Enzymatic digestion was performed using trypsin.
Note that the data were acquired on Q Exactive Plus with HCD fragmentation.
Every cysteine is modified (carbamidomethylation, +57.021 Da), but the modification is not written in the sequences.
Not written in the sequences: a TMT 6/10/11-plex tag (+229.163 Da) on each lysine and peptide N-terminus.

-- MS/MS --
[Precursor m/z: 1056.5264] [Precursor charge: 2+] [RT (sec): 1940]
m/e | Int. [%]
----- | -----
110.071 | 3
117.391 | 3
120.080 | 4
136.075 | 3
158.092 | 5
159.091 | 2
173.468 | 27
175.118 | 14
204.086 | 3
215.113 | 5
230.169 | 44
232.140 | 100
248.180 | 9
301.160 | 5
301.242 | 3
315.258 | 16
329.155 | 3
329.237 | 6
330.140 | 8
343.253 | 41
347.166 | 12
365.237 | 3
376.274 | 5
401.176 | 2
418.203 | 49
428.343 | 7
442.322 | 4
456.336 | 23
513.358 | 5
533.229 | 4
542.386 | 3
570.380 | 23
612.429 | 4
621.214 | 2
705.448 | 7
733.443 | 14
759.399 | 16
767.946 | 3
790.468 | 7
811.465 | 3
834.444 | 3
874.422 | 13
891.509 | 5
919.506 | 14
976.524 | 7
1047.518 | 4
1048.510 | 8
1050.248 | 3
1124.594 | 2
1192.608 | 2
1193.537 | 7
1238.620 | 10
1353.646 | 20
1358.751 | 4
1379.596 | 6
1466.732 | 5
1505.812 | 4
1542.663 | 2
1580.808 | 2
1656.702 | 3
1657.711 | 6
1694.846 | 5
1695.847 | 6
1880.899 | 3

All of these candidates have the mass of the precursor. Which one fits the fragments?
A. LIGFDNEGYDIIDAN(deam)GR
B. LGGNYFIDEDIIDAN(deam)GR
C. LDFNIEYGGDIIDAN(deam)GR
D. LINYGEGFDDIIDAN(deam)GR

The answer is LINYGEGFDDIIDAN(deam)GR, option D. Ion types: b and y; matched: 16 for A, 13 for B, 14 for C and 23 for D.

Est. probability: 99%
Ions assigned: immonium F 120.080, immonium Y 136.075, y(1)-NH3 158.092, y(1) 175.118, y(2)-NH3 215.113, intact tag 230.169, y(2) 232.140, a(1) 315.258, y(3)-H2O 329.155, y(3)-NH3 330.140, b(1) 343.253, y(3) 347.166, y(4)-NH3 401.176, y(4) 418.203, a(2) 428.343, b(2) 456.336, y(5) 533.229, a(3) 542.386, b(3) 570.380, a(4) 705.448, b(4) 733.443, y(7) 759.399, b(5) 790.468, y(8) 874.422, a(6) 891.509, b(6) 919.506, b(7) 976.524, parent-H2O 2+ 1047.518, y(11) 1193.537, b(9) 1238.620, b(10) 1353.646, y(13) 1379.596, b(11) 1466.732, y(14) 1542.663, y(15) 1656.702, y(15) isotope 1657.711, b(13) 1694.846, b(13) isotope 1695.847, b(15) 1880.899